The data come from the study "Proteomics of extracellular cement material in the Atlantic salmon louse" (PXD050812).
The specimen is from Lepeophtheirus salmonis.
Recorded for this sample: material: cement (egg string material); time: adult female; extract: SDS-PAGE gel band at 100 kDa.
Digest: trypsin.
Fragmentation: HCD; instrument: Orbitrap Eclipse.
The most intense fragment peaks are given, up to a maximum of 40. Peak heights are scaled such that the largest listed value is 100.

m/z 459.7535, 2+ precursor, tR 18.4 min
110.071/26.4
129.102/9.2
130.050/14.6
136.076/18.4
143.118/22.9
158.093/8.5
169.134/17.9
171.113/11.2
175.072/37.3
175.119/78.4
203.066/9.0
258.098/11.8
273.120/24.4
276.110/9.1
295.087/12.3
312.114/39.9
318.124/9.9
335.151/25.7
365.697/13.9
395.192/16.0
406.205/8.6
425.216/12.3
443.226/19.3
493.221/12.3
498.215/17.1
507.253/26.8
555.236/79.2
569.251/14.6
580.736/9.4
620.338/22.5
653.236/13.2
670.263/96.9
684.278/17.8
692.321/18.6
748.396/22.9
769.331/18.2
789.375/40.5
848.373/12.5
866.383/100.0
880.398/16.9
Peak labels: y1 +R (175.119) | y4 +SGS (406.205) | y5 +T (507.253) | y6 +I (620.338) | y7 +Q (748.396) | b2 +AV (171.113) | y1-NH3 (158.093) | y7-H2O^2 (365.697) | a2 (143.118)
Shortlist:
1. AVQITSGSR, 0.99
Elemental formula: C37H67N13O14; Monoisotopic mass: 917.4930 Da; Precursor error: -0.6 ppm; Precursor neutral mass: 917.492 Da